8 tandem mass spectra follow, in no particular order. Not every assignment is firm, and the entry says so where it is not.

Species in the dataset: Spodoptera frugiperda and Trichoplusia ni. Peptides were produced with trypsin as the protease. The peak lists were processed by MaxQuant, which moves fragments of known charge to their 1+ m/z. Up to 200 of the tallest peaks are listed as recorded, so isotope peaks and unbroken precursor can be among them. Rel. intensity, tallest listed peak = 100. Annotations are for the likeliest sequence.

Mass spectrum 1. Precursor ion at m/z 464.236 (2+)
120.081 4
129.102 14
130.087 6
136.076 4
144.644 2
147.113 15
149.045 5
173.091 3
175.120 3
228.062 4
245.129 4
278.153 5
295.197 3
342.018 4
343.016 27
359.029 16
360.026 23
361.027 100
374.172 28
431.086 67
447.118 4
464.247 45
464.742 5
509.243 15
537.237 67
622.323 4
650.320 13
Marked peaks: none
Possible peptides: unassigned

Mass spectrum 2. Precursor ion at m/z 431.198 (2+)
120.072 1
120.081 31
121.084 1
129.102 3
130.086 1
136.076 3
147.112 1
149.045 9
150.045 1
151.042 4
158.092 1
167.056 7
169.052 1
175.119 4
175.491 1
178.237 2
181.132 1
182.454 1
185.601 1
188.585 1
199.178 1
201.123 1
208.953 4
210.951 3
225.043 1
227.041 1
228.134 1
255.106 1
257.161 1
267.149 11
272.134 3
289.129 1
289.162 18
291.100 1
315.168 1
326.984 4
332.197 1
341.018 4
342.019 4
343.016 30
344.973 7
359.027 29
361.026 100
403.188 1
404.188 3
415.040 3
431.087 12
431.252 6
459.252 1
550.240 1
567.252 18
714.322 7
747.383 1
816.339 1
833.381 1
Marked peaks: none
Possible peptides: none found

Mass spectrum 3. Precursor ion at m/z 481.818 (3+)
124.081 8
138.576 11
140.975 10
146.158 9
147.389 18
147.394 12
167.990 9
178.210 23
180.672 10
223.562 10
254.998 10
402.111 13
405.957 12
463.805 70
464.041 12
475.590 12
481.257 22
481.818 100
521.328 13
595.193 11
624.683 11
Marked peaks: none
Possible peptides: not identified

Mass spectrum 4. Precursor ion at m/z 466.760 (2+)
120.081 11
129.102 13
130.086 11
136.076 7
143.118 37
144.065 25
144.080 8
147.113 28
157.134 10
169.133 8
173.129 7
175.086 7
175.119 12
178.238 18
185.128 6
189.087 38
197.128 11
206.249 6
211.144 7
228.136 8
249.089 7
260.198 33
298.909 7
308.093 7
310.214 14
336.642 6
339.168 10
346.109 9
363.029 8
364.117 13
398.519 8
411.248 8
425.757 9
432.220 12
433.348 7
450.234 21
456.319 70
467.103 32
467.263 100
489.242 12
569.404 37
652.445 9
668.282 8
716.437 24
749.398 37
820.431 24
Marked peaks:
- 129.102: y1-H2O+
- 130.086: y1-NH3+
- 147.113: y1+
- 189.087: a2+
- 260.198: y2+
- 310.214: int LPV
- 346.109: b3-H2O+
- 364.117: b3+
- 456.319: y4+
- 569.404: y5+
- 716.437: y6+
Possible peptides:
- DTM(ox)LPVLK [90%]

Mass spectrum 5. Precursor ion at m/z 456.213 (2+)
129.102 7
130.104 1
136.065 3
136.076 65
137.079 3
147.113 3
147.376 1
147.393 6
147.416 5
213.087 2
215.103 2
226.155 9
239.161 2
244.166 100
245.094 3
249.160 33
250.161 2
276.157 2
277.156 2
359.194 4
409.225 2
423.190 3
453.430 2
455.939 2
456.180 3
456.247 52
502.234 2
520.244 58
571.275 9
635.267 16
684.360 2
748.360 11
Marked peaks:
- 129.102: y1-H2O+
- 130.104: y1-H2O+ M+1
- 136.076: imm(Y)
- 137.079: imm(Y) M+1
- 147.113: y1+
- 213.087: int DP
- 245.094: int PM(ox)
- 249.160: a2+
- 250.161: a2+ M+1
- 276.157: y2+
- 277.156: b2+
- 359.194: y3-CH4SO+
- 423.190: y3+
- 456.247: y4-CH4SO+
- 502.234: y4-H2O+
- 520.244: y4+
- 571.275: y5-CH4SO+
- 635.267: y5+
- 684.360: y6-CH4SO+
- 748.360: y6+
Possible peptides:
- YLDPM(ox)EK [99%]

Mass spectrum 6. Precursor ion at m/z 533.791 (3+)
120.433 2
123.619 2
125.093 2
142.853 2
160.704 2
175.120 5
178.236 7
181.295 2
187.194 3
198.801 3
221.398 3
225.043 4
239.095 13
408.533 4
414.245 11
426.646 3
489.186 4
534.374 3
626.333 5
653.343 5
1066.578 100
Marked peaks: none
Possible peptides: no reliable match

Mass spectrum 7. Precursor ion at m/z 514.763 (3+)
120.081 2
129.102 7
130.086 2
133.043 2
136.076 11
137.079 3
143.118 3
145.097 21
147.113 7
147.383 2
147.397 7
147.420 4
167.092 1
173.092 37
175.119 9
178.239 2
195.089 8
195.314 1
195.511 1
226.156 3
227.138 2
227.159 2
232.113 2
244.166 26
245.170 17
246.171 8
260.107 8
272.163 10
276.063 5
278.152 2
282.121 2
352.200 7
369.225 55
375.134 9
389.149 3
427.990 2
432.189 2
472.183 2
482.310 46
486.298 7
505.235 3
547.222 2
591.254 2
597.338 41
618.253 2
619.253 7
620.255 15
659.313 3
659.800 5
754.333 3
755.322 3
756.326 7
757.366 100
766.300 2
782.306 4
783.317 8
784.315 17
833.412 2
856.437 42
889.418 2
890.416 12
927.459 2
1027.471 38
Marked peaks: none
Possible peptides: no reliable match

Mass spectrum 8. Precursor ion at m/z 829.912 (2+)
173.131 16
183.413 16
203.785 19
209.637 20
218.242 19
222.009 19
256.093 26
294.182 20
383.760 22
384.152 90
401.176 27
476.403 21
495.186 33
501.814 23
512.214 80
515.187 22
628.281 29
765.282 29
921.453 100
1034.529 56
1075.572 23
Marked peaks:
- 495.186: y4-NH3+
- 512.214: y4+
- 1034.529: b9+
Possible peptides:
- RNC(cam)IGKAYALMSM(ox)K [30%]
- RNC(cam)IGKAYALM(ox)SMK [15%]